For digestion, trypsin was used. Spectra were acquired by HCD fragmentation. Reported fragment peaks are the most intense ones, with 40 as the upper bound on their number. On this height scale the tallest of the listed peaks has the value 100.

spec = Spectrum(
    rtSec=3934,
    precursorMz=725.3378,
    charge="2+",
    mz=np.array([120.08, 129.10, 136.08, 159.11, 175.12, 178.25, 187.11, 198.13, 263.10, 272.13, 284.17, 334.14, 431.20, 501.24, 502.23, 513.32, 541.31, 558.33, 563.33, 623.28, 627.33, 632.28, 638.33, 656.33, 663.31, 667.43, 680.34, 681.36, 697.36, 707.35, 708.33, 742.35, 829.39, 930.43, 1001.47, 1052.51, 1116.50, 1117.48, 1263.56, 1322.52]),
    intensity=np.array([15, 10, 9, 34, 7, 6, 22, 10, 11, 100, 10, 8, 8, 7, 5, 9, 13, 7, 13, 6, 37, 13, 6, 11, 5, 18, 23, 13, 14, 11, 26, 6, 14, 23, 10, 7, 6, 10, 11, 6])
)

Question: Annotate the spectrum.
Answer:
284.17 → y2 +HK
431.20 → y3 +M[Oxidation]
627.33 → y5 +PV
742.35 → y6 +D
829.39 → y7 +S
930.43 → y8 +T
1001.47 → y9 +A
501.24 → y9(2+)
1116.50 → y10 +D
1263.56 → y11 +F
632.28 → y11(2+)
187.11 → b2 +SV
708.33 → b7
129.10 → y1-H2O
563.33 → y5-CH4SO
623.28 → y11-H2O(2+)
502.23 → b5-H2O
159.11 → a2
263.10 → internal-FD
334.14 → internal-FDA
120.08 → imm F

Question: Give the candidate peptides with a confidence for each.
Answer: SVFDATSDPVM[Oxidation]HK (confident)

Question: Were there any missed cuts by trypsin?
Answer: There are none.

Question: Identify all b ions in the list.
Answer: b2 and b7.

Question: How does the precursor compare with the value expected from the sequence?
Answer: Error in ppm: +0.3 (calculated m/z 725.3376).